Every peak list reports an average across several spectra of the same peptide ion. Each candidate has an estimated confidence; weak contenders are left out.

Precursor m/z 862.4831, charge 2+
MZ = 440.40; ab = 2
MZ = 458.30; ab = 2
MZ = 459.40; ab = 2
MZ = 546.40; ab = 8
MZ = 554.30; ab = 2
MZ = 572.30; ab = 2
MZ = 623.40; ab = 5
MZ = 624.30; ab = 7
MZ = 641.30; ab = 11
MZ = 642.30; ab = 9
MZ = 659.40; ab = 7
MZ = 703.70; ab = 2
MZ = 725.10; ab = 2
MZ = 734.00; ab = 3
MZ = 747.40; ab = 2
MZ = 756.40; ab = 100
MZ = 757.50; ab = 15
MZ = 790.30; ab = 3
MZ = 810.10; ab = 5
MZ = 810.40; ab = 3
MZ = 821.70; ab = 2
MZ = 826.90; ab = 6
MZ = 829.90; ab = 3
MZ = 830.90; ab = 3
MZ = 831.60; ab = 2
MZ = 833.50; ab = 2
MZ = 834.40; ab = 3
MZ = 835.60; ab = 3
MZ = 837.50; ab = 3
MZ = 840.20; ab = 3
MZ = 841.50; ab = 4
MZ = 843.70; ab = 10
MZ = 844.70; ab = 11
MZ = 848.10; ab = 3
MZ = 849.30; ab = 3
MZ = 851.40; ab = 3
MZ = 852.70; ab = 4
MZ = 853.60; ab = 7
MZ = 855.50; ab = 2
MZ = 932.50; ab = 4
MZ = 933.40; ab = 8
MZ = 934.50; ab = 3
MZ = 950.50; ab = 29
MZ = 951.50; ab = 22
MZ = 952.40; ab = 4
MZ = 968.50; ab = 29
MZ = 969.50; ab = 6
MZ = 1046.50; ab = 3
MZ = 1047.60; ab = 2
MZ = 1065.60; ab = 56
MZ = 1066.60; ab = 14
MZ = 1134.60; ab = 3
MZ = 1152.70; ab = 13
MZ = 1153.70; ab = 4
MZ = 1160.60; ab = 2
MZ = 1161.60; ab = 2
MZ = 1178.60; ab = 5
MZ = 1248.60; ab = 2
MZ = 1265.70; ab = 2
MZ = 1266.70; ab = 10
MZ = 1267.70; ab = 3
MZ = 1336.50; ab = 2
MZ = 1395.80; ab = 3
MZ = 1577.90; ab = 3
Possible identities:
1. GTVAENSPIVPISAQLK (high, 99%)
Elemental formula: C76H130N20O25
Protein's organism: Schizosaccharomyces pombe
Order not fixed by the main ion series: G1-V3, S7-I9, V10-I12, A14-L16
Ions assigned: 546.40 = y5; 855.50 = y8; 1152.70 = y11; 1266.70 = y12; 1395.80 = y13; 734.00 = y14++; 458.30 = b5; 572.30 = b6; 1178.60 = b12; 1265.70 = b13; 1577.90 = b16; 837.50 = y8-H2O; 1134.60 = y11-H2O; 554.30 = b6-H2O; 641.30 = b7-H2O; 851.40 = b9-H2O; 1160.60 = b12-H2O; 1161.60 = b12-NH3; 756.40 = y7 or b8; 950.50 = b10-H2O or y9-H2O; 968.50 = b10 or y9; 1065.60 = y10 or b11; 853.60 = precursor-H2O++; 1153.70 = y11 13C; 1267.70 = y12 13C

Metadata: The sample was obtained from Schizosaccharomyces pombe. For these spectra the fragmentation method was CID. Fragment m/z values are accurate only to about 0.5.